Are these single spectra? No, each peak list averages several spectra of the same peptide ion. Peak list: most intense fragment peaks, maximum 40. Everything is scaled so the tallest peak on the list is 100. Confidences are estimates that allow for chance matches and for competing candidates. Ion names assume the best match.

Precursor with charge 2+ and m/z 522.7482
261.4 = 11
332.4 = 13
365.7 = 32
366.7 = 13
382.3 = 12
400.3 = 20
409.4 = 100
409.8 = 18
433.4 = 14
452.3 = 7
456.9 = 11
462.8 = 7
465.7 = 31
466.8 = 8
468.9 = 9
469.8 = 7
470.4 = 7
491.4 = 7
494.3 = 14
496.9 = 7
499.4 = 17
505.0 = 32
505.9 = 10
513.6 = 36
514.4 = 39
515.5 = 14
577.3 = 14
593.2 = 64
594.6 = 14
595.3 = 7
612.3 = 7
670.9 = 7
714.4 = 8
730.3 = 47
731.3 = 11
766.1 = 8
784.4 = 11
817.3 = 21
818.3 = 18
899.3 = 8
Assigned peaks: y3 261.4 | y4 332.4 | y7^2 365.7 | y8^2 409.4 | y5 433.4 | b5 452.3 | y9^2 465.7 | y10^2 494.3 | parent-H2O^2 513.6 | y6 593.2 | b6-NH3 595.3 | b6 612.3 | y7 730.3 | y7 isotope 731.3 | b8 784.4 | y8 817.3
Proposed peptide: GGISHC(cam)TAGGK
Match probability: 0.99
Runners-up: none close
Mods: carbamidomethylation on C6
Theoretical neutral mass: 1043.4818 Da

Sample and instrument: Biological source: Escherichia coli. Frag. method: CID. MS2 resolution: low (0.5 m/z tolerance).